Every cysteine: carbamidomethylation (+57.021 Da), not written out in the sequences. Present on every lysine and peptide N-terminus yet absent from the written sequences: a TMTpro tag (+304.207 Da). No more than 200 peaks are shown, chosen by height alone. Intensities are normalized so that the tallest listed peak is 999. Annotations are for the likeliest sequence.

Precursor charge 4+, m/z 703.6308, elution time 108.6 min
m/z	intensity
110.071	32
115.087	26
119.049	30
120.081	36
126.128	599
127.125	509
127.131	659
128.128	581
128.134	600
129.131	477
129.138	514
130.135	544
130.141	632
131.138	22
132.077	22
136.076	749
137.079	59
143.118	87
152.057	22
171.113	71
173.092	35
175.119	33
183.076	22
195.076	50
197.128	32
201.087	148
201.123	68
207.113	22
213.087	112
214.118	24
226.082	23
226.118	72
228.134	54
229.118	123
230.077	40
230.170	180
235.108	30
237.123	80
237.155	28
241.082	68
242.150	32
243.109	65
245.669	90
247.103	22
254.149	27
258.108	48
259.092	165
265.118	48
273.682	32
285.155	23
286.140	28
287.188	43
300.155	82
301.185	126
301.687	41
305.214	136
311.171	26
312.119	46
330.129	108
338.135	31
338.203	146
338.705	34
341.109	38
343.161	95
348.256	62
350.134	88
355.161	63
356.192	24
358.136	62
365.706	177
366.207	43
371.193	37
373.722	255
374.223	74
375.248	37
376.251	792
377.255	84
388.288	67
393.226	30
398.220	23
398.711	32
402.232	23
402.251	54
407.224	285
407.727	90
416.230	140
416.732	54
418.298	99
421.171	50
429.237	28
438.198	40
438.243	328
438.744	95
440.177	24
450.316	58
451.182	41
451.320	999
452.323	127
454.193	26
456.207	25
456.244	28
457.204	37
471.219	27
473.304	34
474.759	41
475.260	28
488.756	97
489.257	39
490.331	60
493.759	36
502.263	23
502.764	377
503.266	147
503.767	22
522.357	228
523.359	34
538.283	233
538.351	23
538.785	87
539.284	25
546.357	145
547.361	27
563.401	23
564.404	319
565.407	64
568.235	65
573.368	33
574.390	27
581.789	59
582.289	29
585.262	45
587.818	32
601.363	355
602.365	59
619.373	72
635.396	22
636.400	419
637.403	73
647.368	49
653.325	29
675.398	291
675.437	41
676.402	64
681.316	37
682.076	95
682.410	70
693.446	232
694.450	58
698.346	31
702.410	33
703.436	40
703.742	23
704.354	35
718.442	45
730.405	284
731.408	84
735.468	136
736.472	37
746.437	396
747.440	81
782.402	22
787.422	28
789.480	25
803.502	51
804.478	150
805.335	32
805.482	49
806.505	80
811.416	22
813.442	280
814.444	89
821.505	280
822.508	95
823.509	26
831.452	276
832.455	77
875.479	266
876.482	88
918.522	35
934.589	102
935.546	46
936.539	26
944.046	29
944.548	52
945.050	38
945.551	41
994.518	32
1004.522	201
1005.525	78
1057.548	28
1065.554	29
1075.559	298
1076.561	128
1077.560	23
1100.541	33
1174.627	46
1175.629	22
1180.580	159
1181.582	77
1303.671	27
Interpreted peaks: 451.320 y(1) +K, 564.404 y(2) +I, 693.446 y(3) +E, 821.505 y(4) +Q, 934.589 y(5) +I, 376.251 b(1) +A, 473.304 b(2) +P, 601.363 b(3) +Q, 730.405 b(4) +E, 831.452 b(5) +T, 994.518 b(6) +Y, 1065.554 b(7) +A, 1180.580 b(8) +D, 675.437 y(3)-H2O, 803.502 y(4)-H2O, 804.478 y(4)-NH3, 402.251 y(4)-H2O^2+, 813.442 b(5)-H2O, 348.256 a(1), 573.368 a(3), 702.410 a(4), 228.134 int(IGG), 286.140 int(DIG), 300.155 int(ADI), 343.161 int(LDN), 350.134 int(YAD), 355.161 int(PQE), 356.192 int(NQI), 358.136 int(DNQ), 371.193 int(IQE), 451.182 int(TYAD), 456.207 int(PQET), 471.219 int(LDNQ), 136.076 immonium Y, 305.214 intact tag, 126.128 reporter, 127.125 reporter, 127.131 reporter, 128.128 reporter, 128.134 reporter, 129.131 reporter, 129.138 reporter, 130.135 reporter, 130.141 reporter, 131.138 reporter, 137.079 immonium Y iso1, 377.255 b(1) iso1, 452.323 y(1) iso1, 565.407 y(2) iso1, 602.365 b(3) iso1, 694.450 y(3) iso1, 731.408 b(4) iso1, 805.482 y(4)-NH3 iso1, 814.444 b(5)-H2O iso1, 822.508 y(4) iso1, 823.509 y(4) iso2, 832.455 b(5) iso1, 1181.582 b(8) iso1
Assignment: APQETYADIGGLDNQIQEIK (99%)
PTMs: only the fixed ones
Theoretical neutral mass: 2810.4947 Da
Error: -0.2 ppm
Explained intensity: 54%
Backbone bonds with an ion: 13 of 19
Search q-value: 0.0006
Protein: 26S proteasome regulatory subunit 4 (PSMC1, P62191)
Species: Homo sapiens
Likely co-fragmented peptide: LQEAEEAVEAVNAK [z=3] - 522.357 y(2), 546.357 b(2), 636.400 y(3), 675.398 b(3), 735.468 y(4), 746.437 b(4), 806.505 y(5), 875.479 b(5), 935.546 y(6), 1004.522 b(6), 1075.559 b(7), 1174.627 b(8), 1303.671 b(9)

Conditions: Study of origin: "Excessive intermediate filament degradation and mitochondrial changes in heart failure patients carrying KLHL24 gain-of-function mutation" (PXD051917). This sample is of Homo sapiens origin. Cleaved with trypsin. Instrument = Orbitrap Exploris 480; fragmentation = HCD.